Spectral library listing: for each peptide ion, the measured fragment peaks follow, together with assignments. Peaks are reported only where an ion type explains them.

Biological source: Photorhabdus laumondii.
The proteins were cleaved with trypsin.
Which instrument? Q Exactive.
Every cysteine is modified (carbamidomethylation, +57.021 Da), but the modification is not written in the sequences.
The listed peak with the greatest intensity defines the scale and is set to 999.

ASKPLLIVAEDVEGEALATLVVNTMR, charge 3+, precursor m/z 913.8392
201.087 62 internal-AE
211.144 60 internal-PL
216.134 75 internal-SK
258.109 92 internal-GEA
306.160 74 y2
316.114 142 internal-AED
324.228 111 internal-PLL
407.207 101 y3
415.182 155 internal-VAED
437.312 87 internal-PLLI
521.250 318 y4
536.381 59 internal-PLLIV
610.393 144 b6
620.319 566 y5
719.387 902 y6
723.477 227 b7
776.414 70 b15^2
776.918 76 b15^2 M+1
811.936 94 b16^2
822.545 177 b8
832.471 509 y7
893.582 87 b9
933.519 963 y8
986.550 131 y9-H2O
1004.556 999 y9
1022.630 61 b10
1099.635 66 y10-H2O
1117.641 425 y10
1137.653 170 b11
1188.677 218 y11
1236.722 107 b12
1365.765 88 b13
1374.742 163 y13
1503.789 84 y14
1622.865 73 b16
Assignment confidence: 99%